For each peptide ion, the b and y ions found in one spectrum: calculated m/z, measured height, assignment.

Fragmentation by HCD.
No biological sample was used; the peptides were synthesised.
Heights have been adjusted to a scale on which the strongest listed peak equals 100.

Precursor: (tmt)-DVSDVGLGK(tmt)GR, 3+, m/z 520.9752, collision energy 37
175.12 6 y_1+
232.14 1 y_2+
323.71 2 y_4++
345.20 12 b_1+
380.26 3 y_5++
408.77 5 y_6++
444.27 5 b_2+
458.30 100 y_7++
515.81 1 y_8++
531.30 7 b_3+
559.33 5 y_9++
608.86 22 y_10++
646.32 82 b_4+
646.42 3 y_4+
665.39 5 b_9++
693.90 11 b_10++
745.39 6 b_5+
802.41 20 b_6+
816.53 6 y_6+
915.50 2 b_7+
972.52 1 b_8+
1117.65 2 y_9+

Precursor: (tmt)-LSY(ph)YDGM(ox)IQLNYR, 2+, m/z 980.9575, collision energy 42
175.12 81 y_1+
338.18 37 y_2+
343.25 100 b_1+
430.29 69 b_2+
452.23 26 y_3+
565.31 23 y_4+
673.32 35 b_3+
693.37 24 y_5+
806.45 25 y_6+
836.38 18 b_4+
951.41 54 b_5+
1008.43 45 b_6+
1155.46 6 b_7+

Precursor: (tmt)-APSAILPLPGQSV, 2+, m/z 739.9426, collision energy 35
118.09 3 y_1+
205.12 4 y_2+
301.21 22 b_1+
333.18 5 y_3+
390.20 3 y_4+
485.29 5 b_3+
487.25 90 y_5+
556.33 39 b_4+
600.34 2 y_6+
669.41 75 b_5+
697.39 5 y_7+
782.50 100 b_6+
810.47 2 y_8+
879.55 17 b_7+
992.63 39 b_8+

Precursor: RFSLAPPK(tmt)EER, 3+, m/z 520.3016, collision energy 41
175.12 100 y_1+
304.16 56 y_2+
391.21 15 b_3+
444.26 2 y_5++
492.79 25 y_6++
504.29 26 b_4+
528.31 10 y_7++
563.85 11 b_8++
575.33 47 b_5+
584.85 6 y_8++
628.37 30 b_9++
701.90 40 y_10++
769.44 5 b_7+
887.51 8 y_5+
984.57 14 y_6+
1055.60 7 y_7+

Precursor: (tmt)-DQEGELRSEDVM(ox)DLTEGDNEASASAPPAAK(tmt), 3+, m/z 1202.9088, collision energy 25
345.20 19 b_1+
356.73 19 y_5++
376.28 12 y_1+
602.30 6 b_3+
615.40 6 y_4+
694.83 44 b_10++
712.46 100 y_5+
783.49 19 y_6+
870.52 19 y_7+
875.39 62 b_13++
941.56 12 y_8+
982.46 6 b_15++
1028.59 19 y_9+
1046.98 19 b_16++
1099.63 19 y_10+
1133.01 62 b_18++
1167.55 56 y_21++
1254.55 19 b_20++
1290.07 31 b_21++
1333.58 12 b_22++
1342.72 31 y_12+
1369.10 25 b_23++
1410.18 6 y_25++
1412.62 12 b_24++
1448.14 81 b_25++
1514.76 6 y_14+
1631.76 6 y_29++